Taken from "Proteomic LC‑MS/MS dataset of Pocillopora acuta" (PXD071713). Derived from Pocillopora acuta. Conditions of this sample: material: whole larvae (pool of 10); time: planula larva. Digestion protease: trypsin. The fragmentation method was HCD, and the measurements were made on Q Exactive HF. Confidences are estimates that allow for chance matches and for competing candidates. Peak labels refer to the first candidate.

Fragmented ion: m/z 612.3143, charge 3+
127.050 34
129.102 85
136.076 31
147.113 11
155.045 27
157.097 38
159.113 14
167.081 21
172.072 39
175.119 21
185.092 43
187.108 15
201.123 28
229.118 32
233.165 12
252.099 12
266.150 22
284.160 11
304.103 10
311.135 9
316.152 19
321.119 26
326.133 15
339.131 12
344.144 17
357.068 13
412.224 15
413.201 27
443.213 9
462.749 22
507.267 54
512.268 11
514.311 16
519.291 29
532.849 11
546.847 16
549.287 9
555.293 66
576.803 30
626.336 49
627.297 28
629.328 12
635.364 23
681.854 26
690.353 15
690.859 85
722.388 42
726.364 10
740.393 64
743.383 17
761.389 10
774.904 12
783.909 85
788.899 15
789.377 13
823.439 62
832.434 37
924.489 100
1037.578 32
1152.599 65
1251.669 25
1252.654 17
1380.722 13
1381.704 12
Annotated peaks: 924.489 = y8 | 690.859 = y12²⁺ | 783.909 = y14²⁺ | 555.293 = y15³⁺ | 1152.599 = y10 | 740.393 = y13²⁺ | 823.439 = y7 | 507.267 = y4 | 626.336 = y11²⁺ | 185.092 = int. PS | 722.388 = y6 | 172.072 = b2 | 157.097 = int. PS-CO | 832.434 = y15²⁺ | 229.118 = int. VE | 1037.578 = y9 | 576.803 = y10²⁺ | 519.291 = y9²⁺ | 627.297 = int. PSVEVD | 201.123 = int. VE-CO | 155.045 = b2-NH3 | 413.201 = int. PSVE | 681.854 = y12-H2O²⁺ | 1251.669 = y11 | 635.364 = y5 | 266.150 = int. PSV-H2O | 462.749 = y8²⁺ | 167.081 = int. PS-H2O | 175.119 = y1 | 316.152 = int. SVE | 344.144 = int. EVD | 187.108 = int. SV | 326.133 = int. EVD-H2O | 412.224 = y7²⁺ | 159.113 = int. SV-CO | 1380.722 = y12 | 252.099 = b3-NH3 | 774.904 = y14-H2O²⁺ | 339.131 = b4-NH3 | 284.160 = int. PSV | 512.268 = int. PSVEV | 443.213 = int. VEVD
ID: GNPSVEVDITTSKGQFR (high, 99%)
Modified residues: none
Chemical formula: C78H127N23O28
Calculated monoisotopic mass: 1833.9221 Da
Matched intensity: 78%
Bonds covered: 13 of 16
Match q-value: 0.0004
Source protein: Enolase (PMEA_00028253, A0AAU9XQJ5)
Location: 56-72
Stretches of unproven order: G1-N2, G14-F16